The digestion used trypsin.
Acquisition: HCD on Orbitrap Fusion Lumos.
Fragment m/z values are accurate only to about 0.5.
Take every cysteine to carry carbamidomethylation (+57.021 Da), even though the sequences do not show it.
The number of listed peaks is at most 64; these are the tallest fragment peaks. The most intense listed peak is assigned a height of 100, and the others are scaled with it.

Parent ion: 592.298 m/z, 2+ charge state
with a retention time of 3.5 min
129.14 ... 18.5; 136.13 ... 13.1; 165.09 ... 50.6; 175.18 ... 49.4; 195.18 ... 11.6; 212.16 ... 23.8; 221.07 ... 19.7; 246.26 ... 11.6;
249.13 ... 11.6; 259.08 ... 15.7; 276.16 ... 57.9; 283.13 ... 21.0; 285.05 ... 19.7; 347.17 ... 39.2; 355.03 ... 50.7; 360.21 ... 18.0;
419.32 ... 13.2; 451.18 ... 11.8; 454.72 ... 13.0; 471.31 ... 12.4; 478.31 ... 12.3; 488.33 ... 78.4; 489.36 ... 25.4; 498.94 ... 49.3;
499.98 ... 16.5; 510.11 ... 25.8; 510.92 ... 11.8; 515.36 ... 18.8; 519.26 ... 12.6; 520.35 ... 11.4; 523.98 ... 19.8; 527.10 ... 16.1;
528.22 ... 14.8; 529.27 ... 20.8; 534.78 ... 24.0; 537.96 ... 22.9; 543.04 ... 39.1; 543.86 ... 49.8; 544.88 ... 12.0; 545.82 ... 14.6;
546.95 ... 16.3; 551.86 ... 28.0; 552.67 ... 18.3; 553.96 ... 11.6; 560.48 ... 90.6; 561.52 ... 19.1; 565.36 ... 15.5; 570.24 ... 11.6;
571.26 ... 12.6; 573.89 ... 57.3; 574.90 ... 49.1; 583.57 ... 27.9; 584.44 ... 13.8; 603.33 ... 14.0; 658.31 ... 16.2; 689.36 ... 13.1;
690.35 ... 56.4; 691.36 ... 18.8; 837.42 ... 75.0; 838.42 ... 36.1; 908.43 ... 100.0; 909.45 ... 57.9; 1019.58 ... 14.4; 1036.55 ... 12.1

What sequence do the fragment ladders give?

The precursor sits at m/z 592.298 with charge 2+, so the neutral mass is 1182.581 Da.

y ions in order from the C-terminus, measured from water plus a proton (19.018):
y1 175.18: +156.16 = R
y3 360.21: +185.03 = a gap consistent with A + N, or G + K/Q
y4 488.33: +128.12 = K/Q
y5 603.33: +115.00 = D
y6 690.35: +87.02 = S
y7 837.42: +147.07 = F
y8 908.43: +71.01 = A
y9 1036.55: +128.12 = K/Q
Last y ion to whole peptide (MH+): 147.04 = tentatively F, or M(+15.99)

The b series goes from the N-terminus, and its starting value is a proton (1.007):
b2 276.16: +275.15 = a gap consistent with C(+57.02) + D, or F + K/Q, or K/Q + M(+15.99)
b3 347.17: +71.01 = A

These steps get as far as <147.04>(K/Q)AFSD(K/Q)<185.03>R, leaving the gaps open.

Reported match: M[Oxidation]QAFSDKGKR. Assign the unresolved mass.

M[Oxidation] weighs 147.035, for the gap of 147.04.
GK weighs 185.116, for the gap of 185.03.
Peptide mass: 1182.582 Da (calculated).

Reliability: high, 99%
Peak annotations:
| m/z | ion |
|---|---|
| 175.18 | y1 |
| 360.21 | y3 |
| 488.33 | y4 |
| 603.33 | y5 |
| 690.35 | y6 |
| 837.42 | y7 |
| 419.32 | y7²⁺ |
| 908.43 | y8 |
| 454.72 | y8²⁺ |
| 1036.55 | y9 |
| 276.16 | b2 |
| 347.17 | b3 |
| 471.31 | y4-NH3 |
| 259.08 | b2-NH3 |
| 583.57 | precursor-H2O²⁺ |
| 489.36 | y4 isotope |
| 691.36 | y6 isotope |
| 838.42 | y7 isotope |
| 909.45 | y8 isotope |